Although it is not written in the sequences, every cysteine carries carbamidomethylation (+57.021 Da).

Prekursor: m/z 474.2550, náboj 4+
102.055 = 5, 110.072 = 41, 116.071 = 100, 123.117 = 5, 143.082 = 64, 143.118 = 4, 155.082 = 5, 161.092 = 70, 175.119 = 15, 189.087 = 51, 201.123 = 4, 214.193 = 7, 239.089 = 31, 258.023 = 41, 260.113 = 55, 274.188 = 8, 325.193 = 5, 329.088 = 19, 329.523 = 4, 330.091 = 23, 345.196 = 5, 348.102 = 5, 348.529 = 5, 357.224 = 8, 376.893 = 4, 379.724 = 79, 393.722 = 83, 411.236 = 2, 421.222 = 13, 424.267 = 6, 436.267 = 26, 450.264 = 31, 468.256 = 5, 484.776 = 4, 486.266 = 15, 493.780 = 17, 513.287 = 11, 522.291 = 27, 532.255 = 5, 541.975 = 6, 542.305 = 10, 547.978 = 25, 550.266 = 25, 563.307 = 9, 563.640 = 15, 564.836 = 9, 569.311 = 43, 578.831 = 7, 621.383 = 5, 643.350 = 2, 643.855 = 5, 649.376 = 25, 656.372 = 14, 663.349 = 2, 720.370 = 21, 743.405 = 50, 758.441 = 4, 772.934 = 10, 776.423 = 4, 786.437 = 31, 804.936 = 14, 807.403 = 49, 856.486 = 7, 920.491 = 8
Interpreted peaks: imm(E) 102.055, imm(H) 110.072, a2 161.092, y1 175.119, b2 189.087, y2 274.188, y3-CH4SO 357.224, y3 421.222, internal PGLR 424.267, y4-CH4SO 486.266, y4-H2O 532.255, y4 550.266, y15³⁺ 569.311, internal PGLRPQ 649.376, y6-CH4SO 656.372, y5 663.349, y6 720.370, y7-CH4SO 743.405, y14-CH4SO²⁺ 772.934, y13²⁺ 776.423, y14²⁺ 804.936, y7 807.403, y8-CH4SO 856.486, y8 920.491
Top hit: STPGLRPQHLSGLEM[+15.9949]VR
Estimated confidence: 99%
PTMs: oxidation on M15
Elemental formula: C80H136N26O25S
Mass error: +1.0 ppm
Bond coverage: 11 of 16
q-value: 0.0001
Protein's organism: Mus musculus
Neutral mass: 1892.991 Da

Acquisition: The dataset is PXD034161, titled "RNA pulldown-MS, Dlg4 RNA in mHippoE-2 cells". The biological material was derived from Mus musculus. Experimental condition: strain: mHippoE-2; material: hippocampal cell line lysate; extract: RNA pulldown, streptavidin-agarose, biotin elution. The digesting enzyme was trypsin. MS instrument: Q Exactive HF.